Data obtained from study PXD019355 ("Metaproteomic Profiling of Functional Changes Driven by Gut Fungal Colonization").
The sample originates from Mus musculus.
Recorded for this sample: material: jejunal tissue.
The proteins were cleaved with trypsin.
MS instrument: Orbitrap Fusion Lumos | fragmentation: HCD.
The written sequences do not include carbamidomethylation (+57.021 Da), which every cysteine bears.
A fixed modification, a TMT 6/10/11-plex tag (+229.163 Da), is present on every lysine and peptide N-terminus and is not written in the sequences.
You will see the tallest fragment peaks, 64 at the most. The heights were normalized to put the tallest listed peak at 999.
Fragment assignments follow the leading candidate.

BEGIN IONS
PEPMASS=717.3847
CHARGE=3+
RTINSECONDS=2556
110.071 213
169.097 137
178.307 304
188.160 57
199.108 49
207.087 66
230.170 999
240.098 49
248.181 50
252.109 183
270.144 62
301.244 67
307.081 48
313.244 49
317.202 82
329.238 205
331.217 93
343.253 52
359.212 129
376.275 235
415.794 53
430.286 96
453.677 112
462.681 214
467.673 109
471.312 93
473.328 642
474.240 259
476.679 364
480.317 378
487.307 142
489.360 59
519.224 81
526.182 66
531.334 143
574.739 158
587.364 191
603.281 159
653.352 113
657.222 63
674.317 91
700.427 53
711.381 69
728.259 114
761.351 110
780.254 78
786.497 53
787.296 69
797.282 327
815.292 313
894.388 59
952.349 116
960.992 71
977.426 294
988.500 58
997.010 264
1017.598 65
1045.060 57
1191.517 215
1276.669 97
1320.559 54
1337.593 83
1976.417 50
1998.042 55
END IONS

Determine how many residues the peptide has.
13 amino acid residues.

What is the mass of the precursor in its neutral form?
A neutral mass of 2149.132 Da follows from (m/z − 1.00728) × 3.

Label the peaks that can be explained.
376.28	y1 +K
473.33	y2 +P
415.79	y3++ +K
480.32	y4++ +E
587.36	y6++ +VD
359.21	b1 +E
474.24	b2 +D
603.28	b3 +E
674.32	b4 +A
761.35	b5 +S
977.43	b7 +TD
1191.52	b9 +VD
1320.56	b10 +E
471.31	y4-H2O++
331.22	a1
711.38	precursor-H2O+++
230.17	cleaved tag

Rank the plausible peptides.
EDEASTDVDEKPK (prob. 0.99)

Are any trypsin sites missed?
None were missed.

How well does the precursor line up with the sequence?
Calc. m/z 717.3859, error -1.7 ppm.

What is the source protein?
Monocarboxylate transporter 1 (Slc16a1, P53986), residues 457 to 469.

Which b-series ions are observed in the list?
b1, b2, b3, b4, b5, b7, b9 and b10.